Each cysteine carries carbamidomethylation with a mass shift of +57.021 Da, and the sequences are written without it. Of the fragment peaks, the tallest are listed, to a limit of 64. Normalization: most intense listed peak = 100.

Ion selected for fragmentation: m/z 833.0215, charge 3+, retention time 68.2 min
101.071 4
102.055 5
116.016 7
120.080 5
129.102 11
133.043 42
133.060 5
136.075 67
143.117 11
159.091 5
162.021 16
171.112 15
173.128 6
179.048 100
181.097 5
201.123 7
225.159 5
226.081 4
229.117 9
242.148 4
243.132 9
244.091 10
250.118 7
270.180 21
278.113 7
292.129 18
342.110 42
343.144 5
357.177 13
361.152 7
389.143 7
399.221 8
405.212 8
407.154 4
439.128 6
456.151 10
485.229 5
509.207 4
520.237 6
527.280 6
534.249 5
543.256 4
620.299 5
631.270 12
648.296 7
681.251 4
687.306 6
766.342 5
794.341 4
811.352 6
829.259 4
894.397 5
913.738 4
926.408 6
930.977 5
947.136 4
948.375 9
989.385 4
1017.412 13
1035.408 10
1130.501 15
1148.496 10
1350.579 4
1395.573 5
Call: GIVEQCCTSICSLYQLENYC (0.99)
Mods: only the fixed ones; Mass error: -0.1 ppm; Cleavages seen: 13 of 19; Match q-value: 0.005; Organism: Homo sapiens; Order taken from the database: G1-I2, C7-T8, C11-S12, Y14-E17
Assignments: 179.048 (y1+); 342.110 (y2+); 456.151 (y3+); 989.385 (y7+); 171.112 (b2+); 270.180 (b3+); 399.221 (b4+); 527.280 (b5+); 687.306 (b6+); 948.375 (b8+); 1035.408 (b9+); 1148.496 (b10+); 1395.573 (b12+); 439.128 (y3-NH3+); 681.251 (y5-NH3+); 1017.412 (b9-H2O+); 1130.501 (b10-H2O+); 143.117 (a2+); 173.128 (int(SI-CO)); 201.123 (int(SI)); 226.081 (int(EN-H2O)); 229.117 (int(VE)); 242.148 (int(QL)); 243.132 (int(LE)); 244.091 (int(EN)); 250.118 (int(NY-CO)); 278.113 (int(NY)); 292.129 (int(YQ)); 343.144 (int(SIC-H2O)); 357.177 (int(VEQ)); 361.152 (int(SIC)); 389.143 (int(ENY-H2O)); 405.212 (int(LYQ)); 407.154 (int(ENY)); 485.229 (int(QLEN)); 520.237 (int(LENY)); 534.249 (int(YQLE)); 101.071 (immonium Q); 102.055 (immonium E); 133.043 (immonium C(cam)); 136.075 (immonium Y)

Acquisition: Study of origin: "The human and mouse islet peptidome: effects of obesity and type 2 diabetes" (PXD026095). The study's record names Homo sapiens and Mus musculus. Enzyme: none (no digestion step). Measurements were performed with Q Exactive as the instrument.